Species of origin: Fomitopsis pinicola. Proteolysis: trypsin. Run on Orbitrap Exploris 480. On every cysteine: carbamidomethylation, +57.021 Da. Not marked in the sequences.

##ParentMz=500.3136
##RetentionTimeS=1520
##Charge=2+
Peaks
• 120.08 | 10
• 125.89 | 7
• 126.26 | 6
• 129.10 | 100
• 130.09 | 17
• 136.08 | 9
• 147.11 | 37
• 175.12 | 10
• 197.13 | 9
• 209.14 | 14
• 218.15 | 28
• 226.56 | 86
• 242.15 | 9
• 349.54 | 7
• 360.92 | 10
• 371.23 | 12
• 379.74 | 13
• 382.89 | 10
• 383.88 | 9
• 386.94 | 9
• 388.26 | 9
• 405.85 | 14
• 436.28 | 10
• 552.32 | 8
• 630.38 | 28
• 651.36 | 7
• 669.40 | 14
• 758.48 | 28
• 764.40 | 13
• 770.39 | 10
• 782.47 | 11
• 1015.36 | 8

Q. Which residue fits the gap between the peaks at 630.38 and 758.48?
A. Here the gap is 128.10, a match for lysine (K) with its residue mass of 128.09.

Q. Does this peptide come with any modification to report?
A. No, nothing to report.

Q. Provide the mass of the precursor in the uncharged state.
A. 998.613 Da; that is (m/z − 1.00728) times 2.

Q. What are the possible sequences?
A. {"GALKEIGIAK": "99%"}

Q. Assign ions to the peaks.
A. 129.10 -> y1-H2O, 130.09 -> y1-NH3, 147.11 -> y1, 218.15 -> y2, 242.15 -> b3, 371.23 -> y4-NH3, 379.74 -> y7 2+, 388.26 -> y4, 436.28 -> y8 2+, 630.38 -> y6, 669.40 -> b7, 758.48 -> y7, 782.47 -> b8

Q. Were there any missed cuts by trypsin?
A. 1 found, after K4.

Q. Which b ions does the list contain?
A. b3, b7 and b8.

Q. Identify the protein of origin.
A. Acyl-CoA dehydrogenase NM domain-like protein (DAEQUDRAFT_722791, A0A165SXG2, Daedalea quercina), residues 356 to 365; it is shared, with other genes numbering 1.

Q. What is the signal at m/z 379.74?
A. For m/z 379.74, the assignment is y7 2+: the last 7 residues (KEIGIAK), charge 2+.